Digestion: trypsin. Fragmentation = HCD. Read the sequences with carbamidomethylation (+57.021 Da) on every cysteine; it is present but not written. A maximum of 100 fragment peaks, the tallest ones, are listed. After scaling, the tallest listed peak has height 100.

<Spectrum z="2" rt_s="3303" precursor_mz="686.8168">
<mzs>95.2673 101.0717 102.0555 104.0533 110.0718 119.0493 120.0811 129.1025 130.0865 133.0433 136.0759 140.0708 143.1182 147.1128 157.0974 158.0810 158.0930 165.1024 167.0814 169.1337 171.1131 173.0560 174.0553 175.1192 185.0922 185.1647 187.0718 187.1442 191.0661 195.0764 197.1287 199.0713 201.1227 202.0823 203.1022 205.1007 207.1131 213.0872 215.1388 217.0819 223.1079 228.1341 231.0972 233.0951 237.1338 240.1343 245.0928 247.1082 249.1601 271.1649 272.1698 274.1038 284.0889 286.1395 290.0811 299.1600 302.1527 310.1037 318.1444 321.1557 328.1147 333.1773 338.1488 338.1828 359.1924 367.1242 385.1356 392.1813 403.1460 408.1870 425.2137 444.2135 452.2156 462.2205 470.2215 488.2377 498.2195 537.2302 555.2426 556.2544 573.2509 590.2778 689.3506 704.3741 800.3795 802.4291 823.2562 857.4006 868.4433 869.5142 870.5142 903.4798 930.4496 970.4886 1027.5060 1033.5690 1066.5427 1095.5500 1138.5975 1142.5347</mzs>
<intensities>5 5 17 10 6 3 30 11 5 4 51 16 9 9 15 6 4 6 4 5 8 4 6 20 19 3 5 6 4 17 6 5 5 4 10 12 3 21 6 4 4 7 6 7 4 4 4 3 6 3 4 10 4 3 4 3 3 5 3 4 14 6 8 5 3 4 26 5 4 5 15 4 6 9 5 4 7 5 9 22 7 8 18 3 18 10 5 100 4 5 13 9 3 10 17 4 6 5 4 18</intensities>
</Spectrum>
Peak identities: 175.1192 (y(1) +R), 338.1828 (y(2) +Y), 425.2137 (y(3) +S), 556.2544 (y(4) +M), 800.3795 (y(6) +LM), 857.4006 (y(7) +G), 970.4886 (y(8) +L), 1027.5060 (y(9) +G), 1142.5347 (y(10) +D), 231.0972 (b(2) +ET), 403.1460 (b(4) +DG), 573.2509 (b(6) +LG), 158.0930 (y(1)-17), 321.1557 (y(2)-17), 408.1870 (y(3)-17), 392.1813 (y(6)-17^2), 213.0872 (b(2)-18), 328.1147 (b(3)-18), 385.1356 (b(4)-18), 498.2195 (b(5)-18), 555.2426 (b(6)-18), 102.0555 (a(1)), 203.1022 (a(2)), 143.1182 (internal GL-28), 171.1131 (internal GL), 173.0560 (internal DG), 199.0713 (internal TD-18), 217.0819 (internal TD), 228.1341 (internal GLG), 274.1038 (internal TDG), 286.1395 (internal DGL), 302.1527 (internal GLM), 104.0533 (immonium M), 136.0759 (immonium Y)
Potential peptides:
- ETDGLGLMMSYR (99%)
Elemental formula: C57H93N15O20S2 | Theoretical neutral mass: 1371.6163 Da | Backbone bonds with an ion: 9 of 11
Probable co-eluting peptide: TMEGDCEVAYTIVQEGEK/3 at m/z 686.97, with 147.1128 (y(1)), 233.0951 (b(2)), 333.1773 (y(3)), 462.2205 (y(4)), 590.2778 (y(5)), 689.3506 (y(6)), 802.4291 (y(7)), 823.2562 (b(7)), 903.4798 (y(8)), 1066.5427 (y(9))